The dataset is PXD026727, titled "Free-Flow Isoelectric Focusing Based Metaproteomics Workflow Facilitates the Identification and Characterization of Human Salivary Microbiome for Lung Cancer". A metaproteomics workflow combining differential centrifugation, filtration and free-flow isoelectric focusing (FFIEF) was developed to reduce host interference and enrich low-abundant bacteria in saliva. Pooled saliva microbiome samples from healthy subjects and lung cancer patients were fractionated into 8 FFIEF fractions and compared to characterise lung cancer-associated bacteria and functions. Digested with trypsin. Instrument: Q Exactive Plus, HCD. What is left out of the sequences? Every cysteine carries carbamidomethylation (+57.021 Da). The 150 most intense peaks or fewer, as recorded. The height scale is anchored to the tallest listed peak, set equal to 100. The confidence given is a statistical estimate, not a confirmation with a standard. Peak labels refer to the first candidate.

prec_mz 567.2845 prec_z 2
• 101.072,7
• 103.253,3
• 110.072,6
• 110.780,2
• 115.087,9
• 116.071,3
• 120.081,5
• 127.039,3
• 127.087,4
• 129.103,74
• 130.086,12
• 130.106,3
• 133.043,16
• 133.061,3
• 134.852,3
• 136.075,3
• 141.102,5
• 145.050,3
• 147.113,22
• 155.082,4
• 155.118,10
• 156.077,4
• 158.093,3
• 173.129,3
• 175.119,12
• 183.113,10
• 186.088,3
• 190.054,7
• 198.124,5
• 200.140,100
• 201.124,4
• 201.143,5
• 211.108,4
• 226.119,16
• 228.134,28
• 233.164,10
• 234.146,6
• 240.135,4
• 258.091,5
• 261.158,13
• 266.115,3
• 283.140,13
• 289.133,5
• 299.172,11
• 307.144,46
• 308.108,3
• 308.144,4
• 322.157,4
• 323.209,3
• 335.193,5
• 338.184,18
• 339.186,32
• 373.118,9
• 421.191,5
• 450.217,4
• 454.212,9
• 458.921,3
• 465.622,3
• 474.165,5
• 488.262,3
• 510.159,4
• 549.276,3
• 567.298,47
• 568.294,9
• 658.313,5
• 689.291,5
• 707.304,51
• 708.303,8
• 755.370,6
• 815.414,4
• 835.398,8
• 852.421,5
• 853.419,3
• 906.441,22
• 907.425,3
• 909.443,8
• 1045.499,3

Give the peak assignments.
y1 (147.113); y2 (234.146); y3 (335.193); y4 (450.217); y6 (707.304); y7 (835.398); y8 (906.441); b2 (228.134); b3 (299.172); y1-18 (129.103); y1-17 (130.086); y6-18 (689.291); b2-17 (211.108); a2 (200.140); int(PCD) (373.118); int(PCDT) (474.165); imm C(cam) (133.043); y1-18 13C (130.106); a2 13C (201.143); y6 13C (708.303)

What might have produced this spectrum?
NIAKPCDTSK, probability 99%

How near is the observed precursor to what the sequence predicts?
Error in ppm: -0.2 (calculated m/z 567.2846).

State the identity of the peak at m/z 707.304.
For m/z 707.304, the assignment is y6: the last 6 residues (PCDTSK), charge 1+.

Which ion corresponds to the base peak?
At m/z 200.140: a2, corresponding to the first 2 residues (NI), charge 1+, minus CO.

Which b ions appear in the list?
b2 and b3.